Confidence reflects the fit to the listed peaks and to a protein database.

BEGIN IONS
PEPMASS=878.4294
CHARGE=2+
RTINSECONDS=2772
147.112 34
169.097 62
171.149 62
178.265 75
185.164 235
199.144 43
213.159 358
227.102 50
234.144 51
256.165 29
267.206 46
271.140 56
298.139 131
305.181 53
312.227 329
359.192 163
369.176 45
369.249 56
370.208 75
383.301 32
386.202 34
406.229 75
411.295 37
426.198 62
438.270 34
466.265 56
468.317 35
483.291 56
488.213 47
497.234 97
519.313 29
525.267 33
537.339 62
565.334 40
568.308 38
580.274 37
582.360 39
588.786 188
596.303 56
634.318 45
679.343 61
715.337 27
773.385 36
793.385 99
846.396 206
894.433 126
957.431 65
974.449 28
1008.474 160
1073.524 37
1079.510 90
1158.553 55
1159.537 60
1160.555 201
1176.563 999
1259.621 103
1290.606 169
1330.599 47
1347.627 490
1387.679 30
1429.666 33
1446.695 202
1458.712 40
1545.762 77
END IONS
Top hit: APEAQVSVQPDFQPDK
Confidence: secure
Formula: C77H118N20O27
Calculated monoisotopic mass: 1754.8475 Da
Cleavages seen: 11 of 15
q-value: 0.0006
From protein: Prostaglandin-H2 D-isomerase (PTGDS, A0A8I5NH70)
Residues: 23-38
Termini: one end was not made by the enzyme
Stretches of unproven order: A1-P2, P10-D11, F12-Q13, P14-D15
Marked peaks: 846.396 [y7], 1160.555 [y10], 359.192 [y3], 298.139 [b3], 1259.621 [y11], 497.234 [b5], 957.431 [y8-17], 426.198 [internal-PEAQ], 169.097 [b2], 596.303 [b6], 488.213 [internal-QPDF], 369.176 [b4], 634.318 [y5], 1458.712 [y13], 568.308 [a6], 1073.524 [y9], 147.112 [y1], 386.202 [internal-AQVS], 525.267 [internal-PEAQV], 1387.679 [y12], 974.449 [y8]

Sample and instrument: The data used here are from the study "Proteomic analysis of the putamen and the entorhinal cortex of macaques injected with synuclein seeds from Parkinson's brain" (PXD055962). Experimental condition: organism: Papio (baboon). The digestion used trypsin. The spectra come from Orbitrap Fusion Lumos, and fragmentation was by HCD.